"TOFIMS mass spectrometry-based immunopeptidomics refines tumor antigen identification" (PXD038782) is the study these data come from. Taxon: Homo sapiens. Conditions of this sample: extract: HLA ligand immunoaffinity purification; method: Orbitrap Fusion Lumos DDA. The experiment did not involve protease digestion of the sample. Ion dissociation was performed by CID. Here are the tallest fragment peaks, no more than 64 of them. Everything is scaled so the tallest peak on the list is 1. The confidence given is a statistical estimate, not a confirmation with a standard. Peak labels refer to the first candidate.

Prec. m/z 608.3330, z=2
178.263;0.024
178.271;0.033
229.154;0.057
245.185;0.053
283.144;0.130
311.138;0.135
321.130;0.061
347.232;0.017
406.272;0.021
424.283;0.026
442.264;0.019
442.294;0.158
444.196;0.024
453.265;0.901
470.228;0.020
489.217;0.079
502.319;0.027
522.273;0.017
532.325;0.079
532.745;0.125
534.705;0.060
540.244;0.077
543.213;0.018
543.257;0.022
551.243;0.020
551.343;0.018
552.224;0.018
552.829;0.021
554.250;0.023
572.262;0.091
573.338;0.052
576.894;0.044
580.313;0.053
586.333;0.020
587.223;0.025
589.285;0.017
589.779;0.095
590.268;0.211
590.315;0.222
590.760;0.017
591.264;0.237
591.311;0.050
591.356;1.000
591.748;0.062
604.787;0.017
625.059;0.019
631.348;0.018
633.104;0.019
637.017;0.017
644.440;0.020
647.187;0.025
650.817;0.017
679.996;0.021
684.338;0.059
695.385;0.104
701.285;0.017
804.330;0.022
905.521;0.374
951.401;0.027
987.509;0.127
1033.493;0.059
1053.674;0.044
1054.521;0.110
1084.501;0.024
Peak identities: y2 229.154, y4 532.325, y5 695.385, y7 905.521, y7^2 453.265, b2 311.138, b5 684.338, b7 987.509, a2 283.144
Hits: {"FYPIYFRPL": 0.98}
Mods: none; Precursor mass error: +2.2 ppm; Matched intensity: 35%; From protein: Small integral membrane protein 20 (SMIM20, Q8N5G0); Location: 22-30; Organism: Homo sapiens